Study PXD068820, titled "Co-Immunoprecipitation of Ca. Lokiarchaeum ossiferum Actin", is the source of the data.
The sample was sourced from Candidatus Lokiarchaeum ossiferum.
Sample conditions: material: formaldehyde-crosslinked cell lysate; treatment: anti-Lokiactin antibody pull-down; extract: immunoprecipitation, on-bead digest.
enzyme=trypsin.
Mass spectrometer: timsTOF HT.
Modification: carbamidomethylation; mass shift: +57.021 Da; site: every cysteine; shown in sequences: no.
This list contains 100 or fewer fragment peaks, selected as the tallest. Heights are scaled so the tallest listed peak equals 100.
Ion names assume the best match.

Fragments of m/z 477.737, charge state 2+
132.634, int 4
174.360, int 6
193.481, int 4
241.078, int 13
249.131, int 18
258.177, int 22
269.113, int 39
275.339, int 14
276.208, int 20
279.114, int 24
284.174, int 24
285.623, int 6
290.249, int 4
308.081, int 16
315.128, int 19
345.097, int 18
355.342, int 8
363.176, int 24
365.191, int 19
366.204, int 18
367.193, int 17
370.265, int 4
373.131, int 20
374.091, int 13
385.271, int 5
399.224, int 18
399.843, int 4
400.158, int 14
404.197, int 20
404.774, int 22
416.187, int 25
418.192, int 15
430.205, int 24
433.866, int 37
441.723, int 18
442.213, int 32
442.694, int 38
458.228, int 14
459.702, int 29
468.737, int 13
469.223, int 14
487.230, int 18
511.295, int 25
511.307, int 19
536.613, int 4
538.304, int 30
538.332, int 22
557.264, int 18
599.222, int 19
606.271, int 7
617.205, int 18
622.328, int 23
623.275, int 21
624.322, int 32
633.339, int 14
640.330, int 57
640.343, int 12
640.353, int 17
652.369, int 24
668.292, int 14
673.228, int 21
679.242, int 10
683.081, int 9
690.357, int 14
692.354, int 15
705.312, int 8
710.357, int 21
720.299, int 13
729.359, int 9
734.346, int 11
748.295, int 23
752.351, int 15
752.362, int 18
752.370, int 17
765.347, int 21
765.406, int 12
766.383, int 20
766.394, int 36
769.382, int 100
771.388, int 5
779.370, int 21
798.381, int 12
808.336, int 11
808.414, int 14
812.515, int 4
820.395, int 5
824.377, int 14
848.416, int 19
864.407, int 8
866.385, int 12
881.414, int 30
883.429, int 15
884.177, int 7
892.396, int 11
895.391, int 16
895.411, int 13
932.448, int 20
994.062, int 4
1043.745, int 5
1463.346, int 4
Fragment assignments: 284.174 [y2], 511.295 [y4], 640.343 [y5], 769.382 [y6], 883.429 [y7], 442.213 [y7++], 315.128 [b3], 557.264 [b5], 622.328 [y5-H2O], 752.362 [y6-NH3], 866.385 [y7-NH3], 468.737 [parent-H2O++], 469.223 [parent-NH3++]
Putative peptide: ANEELNHK
Estimated probability: 99%
Mods: none
Elemental formula: C39H63N13O15
Matched intensity: 19%
Bond coverage: 6 of 7
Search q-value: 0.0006
Source protein: DNA topoisomerase 6 subunit B (NEF87_001819, A0ABY6HPU1)
Location: 688-695
Neutral mass: 953.459 Da
Stretches of unproven order: H7-K8